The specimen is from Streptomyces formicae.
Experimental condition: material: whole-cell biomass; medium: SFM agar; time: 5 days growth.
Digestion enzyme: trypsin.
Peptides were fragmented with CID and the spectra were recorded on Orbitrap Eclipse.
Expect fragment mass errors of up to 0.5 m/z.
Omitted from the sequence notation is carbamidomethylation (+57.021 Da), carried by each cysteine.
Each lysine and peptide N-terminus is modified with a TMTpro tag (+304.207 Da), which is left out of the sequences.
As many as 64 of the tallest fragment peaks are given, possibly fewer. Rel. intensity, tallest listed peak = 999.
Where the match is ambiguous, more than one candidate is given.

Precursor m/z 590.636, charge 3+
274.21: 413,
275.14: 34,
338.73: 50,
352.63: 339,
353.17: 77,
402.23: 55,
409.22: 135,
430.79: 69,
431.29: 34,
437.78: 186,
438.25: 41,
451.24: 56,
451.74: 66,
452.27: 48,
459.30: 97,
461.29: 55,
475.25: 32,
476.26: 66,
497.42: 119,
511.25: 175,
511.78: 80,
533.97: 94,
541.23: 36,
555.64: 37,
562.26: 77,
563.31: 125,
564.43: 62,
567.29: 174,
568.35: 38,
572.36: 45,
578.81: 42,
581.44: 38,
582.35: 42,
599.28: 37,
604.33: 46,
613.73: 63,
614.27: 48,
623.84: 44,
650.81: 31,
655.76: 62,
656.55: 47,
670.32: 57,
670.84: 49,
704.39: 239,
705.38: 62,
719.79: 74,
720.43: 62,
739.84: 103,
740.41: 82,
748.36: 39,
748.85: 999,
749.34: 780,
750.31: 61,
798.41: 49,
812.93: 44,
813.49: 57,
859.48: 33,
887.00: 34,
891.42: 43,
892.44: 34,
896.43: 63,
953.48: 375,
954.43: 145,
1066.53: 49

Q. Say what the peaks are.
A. {"y2+": 274.21, "b3++": 352.63, "b4++": 409.22, "b5++": 437.78, "y4-NH3+": 459.30, "y4+": 476.26, "b6++": 511.25, "y9++": 533.97, "y5+": 563.31, "y5+ isotope": 564.43, "b2+": 567.29, "b2+ isotope": 568.35, "b7++": 604.33, "b3+": 704.39, "b3+ isotope": 705.38, "b10-H2O++": 739.84, "b10++": 748.85, "y6+": 749.34, "y6+ isotope": 750.31, "b11++": 798.41, "y7+": 896.43, "y8+": 953.48, "y8+ isotope": 954.43, "y9+": 1066.53}

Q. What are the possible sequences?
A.
1. FDHIGFWSSDVR 99%

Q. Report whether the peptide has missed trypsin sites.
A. It has none.